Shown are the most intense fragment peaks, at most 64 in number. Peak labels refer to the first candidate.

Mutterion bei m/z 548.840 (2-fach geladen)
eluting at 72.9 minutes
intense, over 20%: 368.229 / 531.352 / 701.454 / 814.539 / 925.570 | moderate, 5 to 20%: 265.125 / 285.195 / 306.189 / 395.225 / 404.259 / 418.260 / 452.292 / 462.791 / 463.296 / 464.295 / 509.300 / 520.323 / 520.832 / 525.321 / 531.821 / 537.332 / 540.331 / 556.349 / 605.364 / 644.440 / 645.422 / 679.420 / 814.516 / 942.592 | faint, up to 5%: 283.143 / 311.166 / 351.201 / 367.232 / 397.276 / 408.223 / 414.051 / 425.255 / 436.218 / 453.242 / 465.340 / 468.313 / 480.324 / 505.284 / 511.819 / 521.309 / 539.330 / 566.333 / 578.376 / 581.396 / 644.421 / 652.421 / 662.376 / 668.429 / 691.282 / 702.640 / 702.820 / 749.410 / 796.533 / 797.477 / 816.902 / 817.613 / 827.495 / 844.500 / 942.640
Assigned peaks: y(4) = 418.260, y(5) = 531.352, y(6) = 644.440, y(7) = 701.454, y(8) = 814.539, y(9) = 942.592, y(10)++ = 520.323, b(3) = 283.143, b(5) = 453.242, b(6) = 566.333, b(7) = 679.420, y(8)-H2O = 796.533, y(9)-NH3 = 925.570, y(9)-H2O++ = 462.791, y(9)-NH3++ = 463.296, y(10)-NH3++ = 511.819, b(3)-H2O = 265.125, b(5)-NH3 = 436.218, b(7)-NH3 = 662.376, parent-NH3++ = 540.331
Candidate: GPQLGILLSAK, 0.90 or GPQIGILLSAK, 0.10
The sequence fits with Ile and with Leu.
PTMs: none
Formula: C50H89N13O14
Explained intensity: 61%
Bonds covered: 7 of 10
Cleavage: one end was not made by the enzyme

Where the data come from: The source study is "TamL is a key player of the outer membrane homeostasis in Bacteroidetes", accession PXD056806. The specimen is from Flavobacterium johnsoniae. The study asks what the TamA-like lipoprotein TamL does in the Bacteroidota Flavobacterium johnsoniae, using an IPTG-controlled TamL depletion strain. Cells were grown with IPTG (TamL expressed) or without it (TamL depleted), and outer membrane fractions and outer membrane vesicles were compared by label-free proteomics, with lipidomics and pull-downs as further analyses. Sample conditions: medium: CYE medium. The enzyme used for digestion was trypsin. MS/MS acquired on timsTOF Pro.